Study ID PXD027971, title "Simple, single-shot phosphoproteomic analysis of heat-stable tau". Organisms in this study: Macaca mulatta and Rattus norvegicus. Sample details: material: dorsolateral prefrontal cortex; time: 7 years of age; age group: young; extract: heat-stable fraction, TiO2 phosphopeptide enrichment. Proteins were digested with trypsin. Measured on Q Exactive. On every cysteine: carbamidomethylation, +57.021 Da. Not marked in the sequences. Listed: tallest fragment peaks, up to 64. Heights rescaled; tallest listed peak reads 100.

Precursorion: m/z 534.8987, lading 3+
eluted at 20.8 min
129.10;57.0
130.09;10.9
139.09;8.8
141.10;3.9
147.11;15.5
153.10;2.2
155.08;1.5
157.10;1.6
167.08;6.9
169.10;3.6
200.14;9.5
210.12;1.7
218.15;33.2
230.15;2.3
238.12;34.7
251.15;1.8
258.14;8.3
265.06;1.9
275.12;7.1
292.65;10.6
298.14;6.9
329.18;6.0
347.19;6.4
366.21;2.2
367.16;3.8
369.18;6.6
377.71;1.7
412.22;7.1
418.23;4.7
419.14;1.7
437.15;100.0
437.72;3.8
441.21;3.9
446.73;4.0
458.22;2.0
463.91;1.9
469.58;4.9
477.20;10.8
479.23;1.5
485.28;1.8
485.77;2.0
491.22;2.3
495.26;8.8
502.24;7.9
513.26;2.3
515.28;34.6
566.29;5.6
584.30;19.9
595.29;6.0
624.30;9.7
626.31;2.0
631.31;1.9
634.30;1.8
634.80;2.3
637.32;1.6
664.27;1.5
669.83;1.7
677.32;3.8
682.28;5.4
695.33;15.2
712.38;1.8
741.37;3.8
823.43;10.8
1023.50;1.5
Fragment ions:
ion	m/z
y1 +K	147.11
y2 +A	218.15
y3 +E	347.19
y4 +A	418.23
y5 +P	515.28
y5²⁺	258.14
y6 +S(+79.97)	682.28
y8²⁺ +AK	441.21
y11²⁺ +KEE	634.30
y13³⁺ +PA	479.23
b2 +S(+79.97)P	265.06
y1-H2O	129.10
y1-NH3	130.09
y2-H2O	200.14
y3-H2O	329.18
y6-H3PO4	584.30
y6-H2O	664.27
y6-H3PO4²⁺	292.65
b2-H3PO4	167.08
b3-H3PO4	238.12
b4-H3PO4	366.21
b5-H3PO4	495.26
b6-H3PO4	624.30
b7-H3PO4	695.33
b8-H3PO4	823.43
b8-H3PO4²⁺	412.22
p-H3PO4³⁺	502.24
internal PA-CO	141.10
internal PA	169.10
internal PAE	298.14
internal PAEA	369.18
internal AKEE	458.22
internal PAKEEA	626.31
y11²⁺ 13C	634.80
Putative peptide: S(+79.97)PAKEEAKS(+79.97)PAEAK [almost certain]
Modifications: phosphorylation on S1 and phosphorylation on S9
Calculated mass: 1601.6739 Da
Intensity explained: 65%
Bond coverage: 10 of 13
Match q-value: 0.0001